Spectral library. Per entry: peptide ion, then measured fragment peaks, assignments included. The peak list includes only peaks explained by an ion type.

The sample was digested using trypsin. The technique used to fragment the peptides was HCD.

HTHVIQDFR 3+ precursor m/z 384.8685
  86.096 : 33 immonium L/I
  110.071 : 16 immonium H
  120.080 : 40 immonium F
  158.092 : 8 y1-NH3
  175.119 : 58 y1
  188.590 : 9 b3++
  238.127 : 8 b4++
  239.115 : 12 b2
  305.161 : 10 y2-NH3
  322.188 : 100 y2
  338.186 : 8 THV internal
  358.159 : 9 b3-H2O
  376.174 : 36 b3
  437.213 : 13 y3
  475.242 : 31 b4
  565.274 : 26 y4
  678.355 : 22 y5
How sure: secure

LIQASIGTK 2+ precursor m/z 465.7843
  84.080 : 12 immonium K-NH3
  86.096 : 57 immonium L/I
  101.071 : 8 immonium Q
  129.102 : 18 y1-H2O
  130.086 : 8 y1-NH3
  143.118 : 11 IG-CO internal
  147.113 : 13 y1
  159.077 : 4 AS internal
  171.112 : 4 IG internal
  199.180 : 100 a2
  200.103 : 5 QA internal
  201.124 : 5 y4-NH3++
  227.175 : 19 b2
  242.149 : 4 IQ internal
  248.161 : 5 y2
  269.123 : 4 QAS-H2O internal
  287.137 : 3 QAS internal
  305.182 : 20 y3
  343.696 : 17 y7-H2O++
  409.243 : 4 y8++
  418.266 : 10 y4
  505.299 : 15 y5
  576.336 : 37 y6
  686.385 : 16 y7-H2O
  687.371 : 43 y7-NH3
  704.395 : 70 y7
  817.474 : 8 y8
How sure: secure

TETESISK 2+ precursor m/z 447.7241
  84.080 : 23 immonium K-NH3
  86.096 : 22 immonium L/I
  129.102 : 38 y1-H2O
  147.112 : 23 y1
  203.102 : 100 a2
  216.134 : 10 y2-H2O
  231.097 : 51 b2
  234.145 : 44 y2
  434.259 : 22 y4
  664.350 : 74 y6
  775.385 : 13 y7-H2O
  793.393 : 16 y7
How sure: secure

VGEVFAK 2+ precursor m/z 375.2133
  72.080 : 100 immonium V
  84.044 : 8 immonium E-H2O
  84.080 : 14 immonium K-NH3
  102.054 : 9 immonium E
  120.080 : 23 immonium F
  129.101 : 68 a2
  130.085 : 22 y1-NH3
  147.112 : 48 y1
  157.096 : 15 b2
  187.071 : 15 GE internal
  200.138 : 9 y2-H2O
  201.124 : 15 y2-NH3
  218.150 : 45 y2
  286.140 : 45 b3
  365.222 : 43 y3
  464.287 : 23 y4
  650.357 : 74 y6
How sure: secure

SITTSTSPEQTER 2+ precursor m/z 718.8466
  173.128 : 58 a2
  175.119 : 12 y1
  185.091 : 19 SP internal
  201.123 : 42 b2
  284.157 : 7 b3-H2O
  302.171 : 16 b3
  385.208 : 23 b4-H2O
  472.240 : 9 b5-H2O
  533.262 : 9 y4
  759.363 : 100 y6
  846.395 : 72 y7
  947.440 : 57 y8
  1034.473 : 65 y9
  1135.520 : 43 y10
  1236.568 : 52 y11
How sure: secure

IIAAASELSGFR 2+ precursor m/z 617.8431
  86.096 : 20 immonium L/I
  102.054 : 8 immonium E
  120.081 : 19 immonium F
  173.128 : 40 LS-CO internal
  175.118 : 14 y1
  199.181 : 54 a2
  201.123 : 82 LS internal
  214.118 : 11 AAA internal
  227.176 : 30 b2
  258.147 : 13 LSG internal
  298.209 : 12 b3
  327.206 : 10 IAAA internal
  579.325 : 12 y5
  795.412 : 14 y7
  866.446 : 29 y8
  937.485 : 28 y9
  1008.523 : 100 y10
How sure: secure